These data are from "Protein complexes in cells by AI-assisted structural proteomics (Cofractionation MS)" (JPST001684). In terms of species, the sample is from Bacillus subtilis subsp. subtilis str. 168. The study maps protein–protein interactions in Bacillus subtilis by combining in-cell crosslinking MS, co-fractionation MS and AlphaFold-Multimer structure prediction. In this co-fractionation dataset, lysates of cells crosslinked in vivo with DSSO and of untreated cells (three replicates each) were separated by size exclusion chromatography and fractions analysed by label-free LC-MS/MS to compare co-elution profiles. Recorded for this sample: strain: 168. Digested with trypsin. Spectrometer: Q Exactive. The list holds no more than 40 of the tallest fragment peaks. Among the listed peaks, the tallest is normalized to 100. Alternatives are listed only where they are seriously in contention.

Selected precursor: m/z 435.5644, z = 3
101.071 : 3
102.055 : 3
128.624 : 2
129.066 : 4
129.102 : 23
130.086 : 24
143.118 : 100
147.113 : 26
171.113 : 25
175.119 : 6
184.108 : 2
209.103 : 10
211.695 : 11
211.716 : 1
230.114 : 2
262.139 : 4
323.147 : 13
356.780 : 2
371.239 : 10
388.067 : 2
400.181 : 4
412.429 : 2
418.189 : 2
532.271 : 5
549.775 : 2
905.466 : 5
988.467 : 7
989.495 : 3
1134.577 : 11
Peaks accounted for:
147.113  y1
262.139  y2
905.466  y8
532.271  y10^2+
1134.577  y11
171.113  b2
129.102  y1-H2O
130.086  y1-NH3
989.495  y9-NH3
143.118  a2
101.071  internal AG-CO
129.066  internal AG
230.114  internal AGT
Likeliest peptide: AVAGTSTRPTTDK
Estimated probability: 90%
Other possibilities: none close
Elemental formula: C53H93N17O21
Calculated mass: 1303.6732 Da
Mass error: -1.4 ppm
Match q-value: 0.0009
Organism: Bacillus subtilis
Observed mass: 1303.671 Da
Stretches of unproven order: A1-V2, G4-T5, S6-T11